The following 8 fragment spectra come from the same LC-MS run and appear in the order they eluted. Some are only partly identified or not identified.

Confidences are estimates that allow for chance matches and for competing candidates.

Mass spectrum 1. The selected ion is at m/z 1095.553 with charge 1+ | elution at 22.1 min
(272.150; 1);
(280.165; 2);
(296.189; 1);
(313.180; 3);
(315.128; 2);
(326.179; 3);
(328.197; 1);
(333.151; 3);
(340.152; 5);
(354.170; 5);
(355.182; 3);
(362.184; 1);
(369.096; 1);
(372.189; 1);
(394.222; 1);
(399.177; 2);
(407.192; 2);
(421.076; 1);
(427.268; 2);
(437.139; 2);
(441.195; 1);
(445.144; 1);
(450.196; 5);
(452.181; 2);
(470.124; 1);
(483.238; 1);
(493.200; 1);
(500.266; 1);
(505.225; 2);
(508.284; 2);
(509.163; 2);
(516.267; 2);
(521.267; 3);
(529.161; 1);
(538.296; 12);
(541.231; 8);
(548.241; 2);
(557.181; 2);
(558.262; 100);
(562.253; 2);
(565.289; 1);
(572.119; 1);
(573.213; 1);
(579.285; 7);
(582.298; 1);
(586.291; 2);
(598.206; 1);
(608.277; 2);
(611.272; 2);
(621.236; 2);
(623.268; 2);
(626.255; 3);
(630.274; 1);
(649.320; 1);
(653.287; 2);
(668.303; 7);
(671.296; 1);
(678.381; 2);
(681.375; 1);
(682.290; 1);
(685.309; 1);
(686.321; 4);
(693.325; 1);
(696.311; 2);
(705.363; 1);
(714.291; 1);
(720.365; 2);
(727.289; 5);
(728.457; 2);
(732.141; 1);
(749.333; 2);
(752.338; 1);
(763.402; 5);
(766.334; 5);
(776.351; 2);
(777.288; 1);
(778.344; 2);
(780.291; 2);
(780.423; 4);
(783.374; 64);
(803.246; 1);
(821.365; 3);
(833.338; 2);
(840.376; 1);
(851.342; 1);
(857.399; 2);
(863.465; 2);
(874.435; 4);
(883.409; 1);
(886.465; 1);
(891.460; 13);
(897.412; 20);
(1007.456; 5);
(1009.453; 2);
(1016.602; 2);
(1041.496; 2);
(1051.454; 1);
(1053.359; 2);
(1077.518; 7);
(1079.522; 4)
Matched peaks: b3 313.18, y2 333.15, int(QPQ) 354.17, b5-NH3 521.27, b5 538.30, y4-NH3 541.23, y4 558.26, int(PQPQQ) 579.29, y5 686.32, b7 763.40, y6-NH3 766.33, y6 783.37, a8 863.47, b8-NH3 874.44, b8 891.46, y7 897.41
Top candidate: VVNPQPQQW
Confidence: 99%
Alternatives: n/a
Mods: none
Explained intensity: 61%
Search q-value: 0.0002
Residues whose order the peaks leave open: P6-Q7

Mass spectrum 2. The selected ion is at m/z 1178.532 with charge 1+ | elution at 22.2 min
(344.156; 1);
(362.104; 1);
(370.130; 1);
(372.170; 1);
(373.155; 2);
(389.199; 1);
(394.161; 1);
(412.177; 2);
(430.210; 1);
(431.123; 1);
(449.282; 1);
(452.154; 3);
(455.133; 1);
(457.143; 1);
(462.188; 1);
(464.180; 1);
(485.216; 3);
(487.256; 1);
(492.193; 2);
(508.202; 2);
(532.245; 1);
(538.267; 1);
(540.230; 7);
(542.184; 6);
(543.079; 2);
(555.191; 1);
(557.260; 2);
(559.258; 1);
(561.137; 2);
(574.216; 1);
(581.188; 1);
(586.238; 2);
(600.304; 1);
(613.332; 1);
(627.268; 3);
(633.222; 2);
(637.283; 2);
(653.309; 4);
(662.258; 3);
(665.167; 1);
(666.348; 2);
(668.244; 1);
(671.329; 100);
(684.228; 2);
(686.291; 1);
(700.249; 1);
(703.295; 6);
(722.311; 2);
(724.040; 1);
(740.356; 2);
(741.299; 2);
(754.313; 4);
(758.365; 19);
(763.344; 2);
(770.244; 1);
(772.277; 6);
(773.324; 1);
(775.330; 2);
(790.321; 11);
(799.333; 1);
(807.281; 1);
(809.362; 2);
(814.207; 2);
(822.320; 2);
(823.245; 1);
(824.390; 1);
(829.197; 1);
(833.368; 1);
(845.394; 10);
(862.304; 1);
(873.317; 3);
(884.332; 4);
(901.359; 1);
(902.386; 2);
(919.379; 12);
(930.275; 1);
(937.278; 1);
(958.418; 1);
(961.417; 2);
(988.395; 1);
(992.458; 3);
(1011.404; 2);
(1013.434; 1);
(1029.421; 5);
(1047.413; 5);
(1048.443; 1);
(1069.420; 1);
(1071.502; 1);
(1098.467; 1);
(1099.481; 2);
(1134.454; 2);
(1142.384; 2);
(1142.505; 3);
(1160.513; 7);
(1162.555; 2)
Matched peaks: y3 389.20, int(PGQE) 412.18, b5 508.20, int(PGQEQ) 540.23, y5-NH3 557.26, y6-H2O 653.31, b7 662.26, y6 671.33, y7-H2O 740.36, y7 758.37, b8-NH3 773.32, b8 790.32, y8 845.39, b9-H2O 901.36, b9 919.38, y9 992.46, b10-H2O 1029.42, b10 1047.41, prec-H2O 1160.51
Top candidate: GEFSSPGQEQL
Confidence: 99%
Alternatives: n/a
Mods: none
Explained intensity: 59%
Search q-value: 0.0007
Residues whose order the peaks leave open: G1-E2, P6-G7

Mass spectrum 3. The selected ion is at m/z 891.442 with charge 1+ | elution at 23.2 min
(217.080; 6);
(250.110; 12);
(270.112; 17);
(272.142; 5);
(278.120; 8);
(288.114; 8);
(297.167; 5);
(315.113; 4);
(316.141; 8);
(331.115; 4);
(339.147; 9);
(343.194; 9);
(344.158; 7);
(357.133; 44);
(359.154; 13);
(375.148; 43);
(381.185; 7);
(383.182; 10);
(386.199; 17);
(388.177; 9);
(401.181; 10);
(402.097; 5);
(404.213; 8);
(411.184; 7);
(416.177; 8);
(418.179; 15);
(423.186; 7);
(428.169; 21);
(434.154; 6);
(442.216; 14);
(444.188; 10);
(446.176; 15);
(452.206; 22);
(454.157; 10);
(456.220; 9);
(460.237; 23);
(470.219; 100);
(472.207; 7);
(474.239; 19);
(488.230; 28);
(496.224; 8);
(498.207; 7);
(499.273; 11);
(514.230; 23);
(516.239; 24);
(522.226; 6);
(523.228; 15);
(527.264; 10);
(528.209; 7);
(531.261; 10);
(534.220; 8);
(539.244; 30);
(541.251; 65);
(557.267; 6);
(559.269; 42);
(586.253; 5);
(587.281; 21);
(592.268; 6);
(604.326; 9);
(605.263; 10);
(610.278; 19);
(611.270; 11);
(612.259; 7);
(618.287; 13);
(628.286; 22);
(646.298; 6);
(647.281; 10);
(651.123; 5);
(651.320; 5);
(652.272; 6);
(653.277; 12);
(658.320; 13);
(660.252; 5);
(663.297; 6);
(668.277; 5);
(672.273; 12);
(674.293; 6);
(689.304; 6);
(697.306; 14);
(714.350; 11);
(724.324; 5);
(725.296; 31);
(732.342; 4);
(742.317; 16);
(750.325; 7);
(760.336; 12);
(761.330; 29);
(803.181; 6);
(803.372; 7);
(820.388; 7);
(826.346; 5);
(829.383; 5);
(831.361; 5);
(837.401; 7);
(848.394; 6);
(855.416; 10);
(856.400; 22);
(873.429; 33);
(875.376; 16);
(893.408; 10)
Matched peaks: b2 217.08, b3 288.11, int(ASIA) 343.19, b4-H2O 357.13, b4 375.15, y4-H2O 386.20, y4 404.21, a5 460.24, b5-H2O 470.22, b5 488.23, b6-H2O 541.25, b6 559.27, y6 604.33, b7-H2O 628.29, b7 646.30, a8 732.34, b8 760.34, prec-H2O 873.43
Top candidate: SEASIASNL
Confidence: 99%
Alternatives: n/a
Mods: none
Explained intensity: 36%
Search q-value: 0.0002
Residues whose order the peaks leave open: S1-E2

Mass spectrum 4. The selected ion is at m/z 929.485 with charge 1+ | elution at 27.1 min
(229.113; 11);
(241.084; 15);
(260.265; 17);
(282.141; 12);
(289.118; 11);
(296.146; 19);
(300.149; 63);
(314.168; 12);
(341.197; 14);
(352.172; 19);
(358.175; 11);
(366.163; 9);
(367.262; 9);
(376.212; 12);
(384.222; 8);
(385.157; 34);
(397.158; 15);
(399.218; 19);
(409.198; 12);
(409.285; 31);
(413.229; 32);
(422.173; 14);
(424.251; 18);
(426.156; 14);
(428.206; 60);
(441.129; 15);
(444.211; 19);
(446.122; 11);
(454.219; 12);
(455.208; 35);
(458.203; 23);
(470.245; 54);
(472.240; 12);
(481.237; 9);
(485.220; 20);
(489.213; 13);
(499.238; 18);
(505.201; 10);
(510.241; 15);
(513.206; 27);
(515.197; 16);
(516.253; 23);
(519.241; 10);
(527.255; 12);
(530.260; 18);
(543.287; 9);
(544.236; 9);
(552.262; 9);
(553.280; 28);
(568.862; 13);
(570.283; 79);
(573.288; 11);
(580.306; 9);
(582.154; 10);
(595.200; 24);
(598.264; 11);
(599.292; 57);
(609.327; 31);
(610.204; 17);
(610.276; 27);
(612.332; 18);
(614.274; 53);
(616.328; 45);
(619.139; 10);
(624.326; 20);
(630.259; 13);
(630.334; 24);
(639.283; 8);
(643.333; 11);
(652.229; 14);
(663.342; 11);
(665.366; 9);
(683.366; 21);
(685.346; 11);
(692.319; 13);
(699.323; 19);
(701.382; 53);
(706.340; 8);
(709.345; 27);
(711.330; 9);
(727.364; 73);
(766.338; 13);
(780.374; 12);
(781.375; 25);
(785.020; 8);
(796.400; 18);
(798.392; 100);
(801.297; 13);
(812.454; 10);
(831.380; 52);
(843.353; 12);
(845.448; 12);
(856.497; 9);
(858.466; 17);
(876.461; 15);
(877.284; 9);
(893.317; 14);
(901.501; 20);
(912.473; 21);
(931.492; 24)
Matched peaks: b2 229.11, b3 300.15, int(EAL) 314.17, b4 413.23, int(LGEQ) 428.21, b5 470.25, y5-H2O 499.24, b6 599.29, y6-H2O 612.33, y6 630.33, y7-H2O 683.37, y7 701.38, b7-H2O 709.35, b7 727.36, b8-H2O 780.37, b8-NH3 781.38, b8 798.39, prec-NH3 912.47
Top candidate: VEALGEQAL
Confidence: 99%
Alternatives: n/a
Mods: none
Explained intensity: 33%
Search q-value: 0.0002
Residues whose order the peaks leave open: V1-E2

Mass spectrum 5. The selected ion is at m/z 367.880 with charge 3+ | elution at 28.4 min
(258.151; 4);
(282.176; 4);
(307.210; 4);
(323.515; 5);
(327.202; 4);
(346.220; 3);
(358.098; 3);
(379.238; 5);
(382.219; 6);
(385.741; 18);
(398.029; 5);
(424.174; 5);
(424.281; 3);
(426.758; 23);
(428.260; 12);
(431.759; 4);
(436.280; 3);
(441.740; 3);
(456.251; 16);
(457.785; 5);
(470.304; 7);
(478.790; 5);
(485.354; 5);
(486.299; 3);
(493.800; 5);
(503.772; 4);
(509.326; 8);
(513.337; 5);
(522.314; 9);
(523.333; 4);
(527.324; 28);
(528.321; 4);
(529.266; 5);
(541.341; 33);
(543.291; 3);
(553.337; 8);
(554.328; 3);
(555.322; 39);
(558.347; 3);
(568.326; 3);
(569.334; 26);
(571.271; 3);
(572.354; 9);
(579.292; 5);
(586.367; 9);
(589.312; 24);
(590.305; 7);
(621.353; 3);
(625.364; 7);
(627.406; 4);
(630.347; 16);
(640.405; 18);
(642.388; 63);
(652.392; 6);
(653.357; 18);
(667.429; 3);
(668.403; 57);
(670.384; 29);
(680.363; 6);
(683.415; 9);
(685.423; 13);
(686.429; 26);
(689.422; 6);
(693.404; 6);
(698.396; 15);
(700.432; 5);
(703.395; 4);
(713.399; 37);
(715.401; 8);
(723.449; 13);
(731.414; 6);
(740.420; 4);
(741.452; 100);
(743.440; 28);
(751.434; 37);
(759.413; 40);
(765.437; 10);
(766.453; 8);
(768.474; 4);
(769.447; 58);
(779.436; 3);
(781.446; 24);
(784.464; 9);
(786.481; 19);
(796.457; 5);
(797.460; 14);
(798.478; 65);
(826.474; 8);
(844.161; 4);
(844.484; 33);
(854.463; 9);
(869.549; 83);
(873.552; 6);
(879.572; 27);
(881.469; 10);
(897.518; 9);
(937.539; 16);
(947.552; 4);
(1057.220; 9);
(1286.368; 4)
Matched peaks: b2 258.15, b4 513.34, y6 589.31, y6 iso1 590.31, b5-NH3 625.36, b5 642.39, b6 713.40, y8-H2O 826.47, y8 844.48
Top candidate: RTVREASGLL
Confidence: 55%
Alternatives: LQRDLSLAVS, 5%
More than one sequence is compatible with the scan.

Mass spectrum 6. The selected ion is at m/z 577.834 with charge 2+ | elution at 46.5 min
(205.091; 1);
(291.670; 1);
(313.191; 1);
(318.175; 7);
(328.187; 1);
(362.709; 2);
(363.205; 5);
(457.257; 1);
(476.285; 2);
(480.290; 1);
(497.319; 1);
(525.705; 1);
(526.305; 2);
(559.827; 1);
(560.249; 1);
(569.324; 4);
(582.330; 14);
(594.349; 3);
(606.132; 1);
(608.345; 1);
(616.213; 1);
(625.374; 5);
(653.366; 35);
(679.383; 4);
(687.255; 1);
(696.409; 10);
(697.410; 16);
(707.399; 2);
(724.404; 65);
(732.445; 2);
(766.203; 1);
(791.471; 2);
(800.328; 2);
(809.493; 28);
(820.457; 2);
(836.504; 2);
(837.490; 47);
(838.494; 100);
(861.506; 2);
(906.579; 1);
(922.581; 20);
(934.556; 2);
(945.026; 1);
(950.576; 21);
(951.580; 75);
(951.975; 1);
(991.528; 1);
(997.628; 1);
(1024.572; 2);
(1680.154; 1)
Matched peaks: y1 205.09, b6++ 291.67, y2 318.18, b8++ 362.71, prec-NH3++ 569.32, b6 582.33, a7 625.37, b7 653.37, a8 696.41, b8 724.40, a9 809.49, b9-NH3 820.46, b9 837.49, a10 922.58, b10 950.58
Top candidate: RLSPAGAALLW
Confidence: 99%
Alternatives: n/a
Mods: none
Explained intensity: 52%
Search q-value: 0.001
Residues whose order the peaks leave open: R1-G6

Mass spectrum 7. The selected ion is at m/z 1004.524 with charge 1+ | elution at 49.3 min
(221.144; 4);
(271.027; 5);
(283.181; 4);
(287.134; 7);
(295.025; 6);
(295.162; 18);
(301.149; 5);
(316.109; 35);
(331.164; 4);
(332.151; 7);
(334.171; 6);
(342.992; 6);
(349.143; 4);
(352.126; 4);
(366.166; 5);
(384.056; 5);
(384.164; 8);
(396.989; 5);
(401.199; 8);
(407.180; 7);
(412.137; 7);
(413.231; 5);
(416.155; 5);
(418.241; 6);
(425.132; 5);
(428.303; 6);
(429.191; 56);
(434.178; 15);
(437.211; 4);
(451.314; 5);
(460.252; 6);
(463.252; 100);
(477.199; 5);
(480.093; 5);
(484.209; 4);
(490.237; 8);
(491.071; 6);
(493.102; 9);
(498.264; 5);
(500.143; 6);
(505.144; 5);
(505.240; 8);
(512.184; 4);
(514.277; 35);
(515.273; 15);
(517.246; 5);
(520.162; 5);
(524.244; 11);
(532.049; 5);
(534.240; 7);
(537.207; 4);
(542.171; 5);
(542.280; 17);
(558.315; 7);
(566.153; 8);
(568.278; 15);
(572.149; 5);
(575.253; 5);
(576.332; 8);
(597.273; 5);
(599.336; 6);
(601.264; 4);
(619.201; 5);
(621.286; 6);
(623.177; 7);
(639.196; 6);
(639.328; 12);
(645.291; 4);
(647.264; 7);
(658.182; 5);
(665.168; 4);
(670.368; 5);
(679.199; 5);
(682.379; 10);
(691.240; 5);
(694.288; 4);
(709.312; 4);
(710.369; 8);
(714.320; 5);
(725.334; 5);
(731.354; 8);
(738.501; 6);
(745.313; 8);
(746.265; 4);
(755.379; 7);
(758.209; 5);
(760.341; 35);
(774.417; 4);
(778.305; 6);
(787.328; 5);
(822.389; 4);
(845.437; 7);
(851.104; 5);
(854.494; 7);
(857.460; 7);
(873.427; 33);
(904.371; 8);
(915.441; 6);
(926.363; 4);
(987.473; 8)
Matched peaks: y2 295.16, b3 316.11, int(PAY) 332.15, a4 401.20, b4 429.19, y4 463.25, a5 514.28, a5 iso1 515.27, b5 542.28, y5 576.33, b6 639.33, a7 682.38, b7 710.37, a8 845.44, b8 873.43, prec-NH3 987.47
Top candidate: GEEILPAYL
Confidence: 99%
Alternatives: n/a
Mods: none
Explained intensity: 42%
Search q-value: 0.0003
Residues whose order the peaks leave open: G1-E3

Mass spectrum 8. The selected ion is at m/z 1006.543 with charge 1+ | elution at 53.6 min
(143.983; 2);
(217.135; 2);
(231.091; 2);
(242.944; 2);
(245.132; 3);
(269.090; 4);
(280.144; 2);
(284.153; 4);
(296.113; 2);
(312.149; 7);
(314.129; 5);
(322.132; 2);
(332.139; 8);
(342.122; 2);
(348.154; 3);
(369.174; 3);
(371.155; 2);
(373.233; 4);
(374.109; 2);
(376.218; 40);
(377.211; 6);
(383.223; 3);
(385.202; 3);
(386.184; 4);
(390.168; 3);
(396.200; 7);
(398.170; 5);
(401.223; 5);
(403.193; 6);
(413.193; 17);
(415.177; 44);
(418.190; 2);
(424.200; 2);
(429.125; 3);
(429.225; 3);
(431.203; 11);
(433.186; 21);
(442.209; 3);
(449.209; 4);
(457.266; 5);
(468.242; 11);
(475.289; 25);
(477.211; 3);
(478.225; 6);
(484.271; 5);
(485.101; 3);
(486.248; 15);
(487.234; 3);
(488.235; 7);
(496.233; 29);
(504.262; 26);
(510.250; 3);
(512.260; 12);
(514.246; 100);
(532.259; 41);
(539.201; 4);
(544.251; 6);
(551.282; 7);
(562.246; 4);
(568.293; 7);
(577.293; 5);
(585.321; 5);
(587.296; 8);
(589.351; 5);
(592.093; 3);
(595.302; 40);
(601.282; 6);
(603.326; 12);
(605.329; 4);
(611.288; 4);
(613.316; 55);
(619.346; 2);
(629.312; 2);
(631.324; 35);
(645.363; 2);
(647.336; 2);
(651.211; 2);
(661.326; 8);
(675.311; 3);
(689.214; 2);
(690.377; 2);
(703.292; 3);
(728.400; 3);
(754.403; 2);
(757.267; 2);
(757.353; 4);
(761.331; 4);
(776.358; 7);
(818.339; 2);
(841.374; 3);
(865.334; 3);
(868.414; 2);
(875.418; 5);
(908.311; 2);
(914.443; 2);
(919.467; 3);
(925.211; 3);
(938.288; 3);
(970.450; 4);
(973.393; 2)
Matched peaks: b2 231.09, b3 332.14, y3 376.22, b4-H2O 415.18, int(ETTV) 431.20, b4 433.19, y4 475.29, a5 504.26, b5-H2O 514.25, b5 532.26, a6 603.33, b6-H2O 613.32, b6 631.32, b7 728.40, b8 875.42
Top candidate: TETTVVPFL
Confidence: 99%
Alternatives: n/a
Mods: none
Explained intensity: 51%
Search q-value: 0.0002
Residues whose order the peaks leave open: T1-E2

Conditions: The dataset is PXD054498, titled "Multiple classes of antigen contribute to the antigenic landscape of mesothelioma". This sample is of Homo sapiens origin. Sample conditions: material: pleural effusion cells; clinical group: epithelioid malignant pleural mesothelioma; extract: HLA class I peptides (W6/32 immunoprecipitation). Which protease was used? None; the peptides were measured undigested. Mass spectrometer used: Bruker Daltonics timsTOF series.